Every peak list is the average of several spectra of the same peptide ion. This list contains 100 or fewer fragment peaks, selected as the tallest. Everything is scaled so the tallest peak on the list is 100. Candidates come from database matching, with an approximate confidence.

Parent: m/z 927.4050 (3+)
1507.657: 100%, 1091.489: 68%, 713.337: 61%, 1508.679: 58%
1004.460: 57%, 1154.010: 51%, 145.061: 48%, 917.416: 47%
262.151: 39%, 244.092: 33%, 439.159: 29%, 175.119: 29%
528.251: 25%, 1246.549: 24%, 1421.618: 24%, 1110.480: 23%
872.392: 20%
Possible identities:
* GSGSGQSSGFGQHVSGSGQSSGFGQHESR - highly likely
Modifications: none
Share of listed intensity explained: 88%
Organism: Homo sapiens
Residues the ladder does not order: G1-S2, G3-S4, G5-Q6, S8-Q12, H13-V14, S15-Q19, G22-F23, G24-Q25, H26-E27
Peak assignments: y1 175.119 | y2 262.151 | y4 528.251 | y6 713.337 | y8 917.416 | y9 1004.460 | y10 1091.489 | y15 1507.657 | y17 2+ 872.392 | y22 2+ 1110.480 | y23 2+ 1154.010 | y25 2+ 1246.549 | b2 145.061 | y15 isotope 1508.679

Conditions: Sample species: Homo sapiens. Which fragmentation method? HCD.